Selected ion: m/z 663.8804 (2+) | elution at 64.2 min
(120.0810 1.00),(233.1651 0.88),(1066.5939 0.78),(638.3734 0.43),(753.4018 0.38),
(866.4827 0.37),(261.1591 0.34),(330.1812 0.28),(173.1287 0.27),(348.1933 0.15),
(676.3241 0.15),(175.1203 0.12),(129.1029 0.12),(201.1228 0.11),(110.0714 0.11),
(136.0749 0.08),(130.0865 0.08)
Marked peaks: H immonium 110.0714, F immonium 120.0810, int IS-CO 173.1287, y1 175.1203, int IS 201.1228, a2 233.1651, b2 261.1591, b3-H2O 330.1812, b3 348.1933, y6 638.3734, y7 753.4018, y8 866.4827, y10 1066.5939
Sequence: FISILDVHAGVR
Est. probability: 0.99
Monoisotopic mass: 1325.7456 Da | Error: +0.5 ppm | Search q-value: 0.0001

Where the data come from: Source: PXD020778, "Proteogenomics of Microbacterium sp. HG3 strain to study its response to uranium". Species sampled: Microbacterium sp. Sample details: strain: HG3. Protease used: trypsin. Source instrument: Q Exactive HF.